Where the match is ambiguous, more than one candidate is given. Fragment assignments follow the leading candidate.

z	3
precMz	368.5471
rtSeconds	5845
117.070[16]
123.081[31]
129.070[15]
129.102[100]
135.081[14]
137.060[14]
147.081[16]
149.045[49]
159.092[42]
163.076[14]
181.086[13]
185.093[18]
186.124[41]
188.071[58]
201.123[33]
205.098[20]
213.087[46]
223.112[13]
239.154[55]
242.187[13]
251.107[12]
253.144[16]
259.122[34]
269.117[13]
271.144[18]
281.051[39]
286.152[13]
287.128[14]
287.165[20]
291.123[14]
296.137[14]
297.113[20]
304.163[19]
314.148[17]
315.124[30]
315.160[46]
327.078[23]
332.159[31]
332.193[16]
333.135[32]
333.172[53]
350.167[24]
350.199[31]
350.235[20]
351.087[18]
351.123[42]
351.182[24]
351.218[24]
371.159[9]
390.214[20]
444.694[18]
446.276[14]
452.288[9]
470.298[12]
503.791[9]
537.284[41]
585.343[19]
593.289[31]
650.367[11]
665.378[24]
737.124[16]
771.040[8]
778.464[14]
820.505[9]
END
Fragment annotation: {"y1 +W": 205.098, "y3 +GK": 390.214, "y4 +F": 537.284, "y5 +L": 650.367, "y6 +K": 778.464, "y7 2+ +I": 446.276, "y8 2+ +D": 503.791, "b2 +PD": 213.087, "a2": 185.093, "imm. W": 159.092}
Best candidate: PDIKLFGKW (confidence 99%)
Molecular formula: C55H82N12O12 | Calculated mass: 1102.6175 Da | Matched intensity: 15% | Backbone bonds with an ion: 7 of 8 | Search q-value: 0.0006 | Observed mass: 1102.619 Da

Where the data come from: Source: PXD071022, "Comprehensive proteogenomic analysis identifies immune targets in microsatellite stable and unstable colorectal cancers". The specimen is from Homo sapiens. Experimental condition: material: primary tumor tissue (large intestine); clinical group: colorectal adenocarcinoma; extract: HLA class I peptides (W6/32 immunoprecipitation). The experiment did not involve protease digestion of the sample. Measurements were performed with Orbitrap Ascend as the instrument.